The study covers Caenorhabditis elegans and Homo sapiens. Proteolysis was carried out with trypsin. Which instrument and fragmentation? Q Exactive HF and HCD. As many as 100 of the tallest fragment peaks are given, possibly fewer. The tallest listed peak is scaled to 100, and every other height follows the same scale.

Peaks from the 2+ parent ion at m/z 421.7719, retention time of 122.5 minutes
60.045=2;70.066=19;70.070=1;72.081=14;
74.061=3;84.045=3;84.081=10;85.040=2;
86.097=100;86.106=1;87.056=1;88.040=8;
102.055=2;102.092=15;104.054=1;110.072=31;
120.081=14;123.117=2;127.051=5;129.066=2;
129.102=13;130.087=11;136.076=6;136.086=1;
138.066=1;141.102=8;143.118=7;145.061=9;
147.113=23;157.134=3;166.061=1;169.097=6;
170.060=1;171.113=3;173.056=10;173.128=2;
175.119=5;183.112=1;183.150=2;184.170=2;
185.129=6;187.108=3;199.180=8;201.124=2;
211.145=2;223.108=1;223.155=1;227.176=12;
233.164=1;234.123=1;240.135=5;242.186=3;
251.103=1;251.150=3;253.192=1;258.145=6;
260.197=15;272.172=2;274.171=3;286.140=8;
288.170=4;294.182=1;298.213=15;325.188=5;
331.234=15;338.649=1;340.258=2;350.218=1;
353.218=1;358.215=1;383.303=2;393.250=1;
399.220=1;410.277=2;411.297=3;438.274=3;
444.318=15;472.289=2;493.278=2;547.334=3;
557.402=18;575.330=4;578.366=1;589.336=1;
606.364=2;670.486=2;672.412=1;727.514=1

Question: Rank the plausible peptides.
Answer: DGLLLALK
Posterior probability: 99%

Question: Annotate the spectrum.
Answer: 84.081 -> immonium K-NH3; 86.097 -> immonium L/I; 88.040 -> a1; 129.102 -> y1-H2O; 130.087 -> y1-NH3; 143.118 -> internal-GL-CO; 145.061 -> a2; 147.113 -> y1; 157.134 -> internal-LA-CO; 171.113 -> internal-GL; 173.056 -> b2; 185.129 -> internal-LA; 199.180 -> internal-LL-CO; 227.176 -> internal-LL; 242.186 -> y2-H2O; 258.145 -> a3; 260.197 -> y2; 286.140 -> b3; 298.213 -> internal-LLA; 331.234 -> y3; 340.258 -> internal-LLL; 399.220 -> b4; 411.297 -> internal-LLLA; 444.318 -> y4; 557.402 -> y5; 670.486 -> y6; 727.514 -> y7

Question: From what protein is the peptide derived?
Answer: RRM domain-containing protein (CELE_H05C05.1, H2L0A8, Caenorhabditis elegans), residues 194 to 201.

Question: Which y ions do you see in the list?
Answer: y1, y2, y3, y4, y5, y6 and y7.